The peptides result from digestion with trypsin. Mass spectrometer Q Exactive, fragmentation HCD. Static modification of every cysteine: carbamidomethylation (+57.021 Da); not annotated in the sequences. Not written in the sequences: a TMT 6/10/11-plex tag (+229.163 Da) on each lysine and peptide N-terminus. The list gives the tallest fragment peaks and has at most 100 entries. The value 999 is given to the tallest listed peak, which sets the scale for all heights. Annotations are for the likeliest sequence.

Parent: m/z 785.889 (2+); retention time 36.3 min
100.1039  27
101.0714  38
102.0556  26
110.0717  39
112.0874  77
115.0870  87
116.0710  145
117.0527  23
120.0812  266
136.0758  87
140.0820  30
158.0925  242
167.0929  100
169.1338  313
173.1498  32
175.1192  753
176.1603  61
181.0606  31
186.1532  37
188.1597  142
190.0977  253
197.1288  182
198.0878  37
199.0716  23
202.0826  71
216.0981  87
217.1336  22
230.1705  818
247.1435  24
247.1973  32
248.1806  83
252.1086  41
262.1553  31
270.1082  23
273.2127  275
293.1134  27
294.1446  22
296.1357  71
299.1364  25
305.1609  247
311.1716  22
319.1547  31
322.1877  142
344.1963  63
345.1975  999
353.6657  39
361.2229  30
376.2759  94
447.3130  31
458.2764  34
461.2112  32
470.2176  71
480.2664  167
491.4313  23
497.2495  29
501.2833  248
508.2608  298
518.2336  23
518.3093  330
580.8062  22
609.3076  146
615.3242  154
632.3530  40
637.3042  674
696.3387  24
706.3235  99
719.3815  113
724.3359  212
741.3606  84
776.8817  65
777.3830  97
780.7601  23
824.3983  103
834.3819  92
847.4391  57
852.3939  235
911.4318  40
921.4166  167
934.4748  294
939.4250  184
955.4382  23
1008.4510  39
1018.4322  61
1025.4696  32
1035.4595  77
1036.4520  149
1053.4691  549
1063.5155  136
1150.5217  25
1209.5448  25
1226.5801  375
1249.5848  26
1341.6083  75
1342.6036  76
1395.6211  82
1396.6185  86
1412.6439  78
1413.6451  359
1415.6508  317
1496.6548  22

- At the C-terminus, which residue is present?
  Arginine, i.e. R.

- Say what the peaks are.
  {"175.1192": "y1", "322.1877": "y2", "518.3093": "y4", "632.3530": "y5", "719.3815": "y6", "847.4391": "y7", "934.4748": "y8", "1063.5155": "y9", "1226.5801": "y10", "345.1975": "b1", "508.2608": "b2", "637.3042": "b3", "724.3359": "b4", "852.3939": "b5", "939.4250": "b6", "1053.4691": "b7", "1150.5217": "b8", "1249.5848": "b9", "158.0925": "y1-NH3", "305.1609": "y2-NH3", "501.2833": "y4-NH3", "615.3242": "y5-NH3", "1209.5448": "y10-NH3", "706.3235": "b4-H2O", "834.3819": "b5-H2O", "921.4166": "b6-H2O", "1035.4595": "b7-H2O", "1036.4520": "b7-NH3", "480.2664": "a2", "609.3076": "a3", "696.3387": "a4", "824.3983": "a5", "911.4318": "a6", "1025.4696": "a7", "776.8817": "prec-H2O^2", "777.3830": "prec-NH3^2", "169.1338": "int PV-CO", "197.1288": "int PV", "198.0878": "int SQ-H2O", "202.0826": "int SN", "216.0981": "int SQ", "247.1435": "int VF", "293.1134": "int YE", "299.1364": "int SNP", "311.1716": "int NPV", "344.1963": "int PVF", "101.0714": "imm Q", "102.0556": "imm E", "112.0874": "imm R-NH3", "120.0812": "imm F", "136.0758": "imm Y", "230.1705": "whole tag"}

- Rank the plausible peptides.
  DYESQSNPVFR (confidence 99%)

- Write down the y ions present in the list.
  y1, y2, y4, y5, y6, y7, y8, y9 and y10.

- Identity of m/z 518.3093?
  Peak at m/z 518.3093, assigned y4: the last 4 residues (PVFR), charge 1+.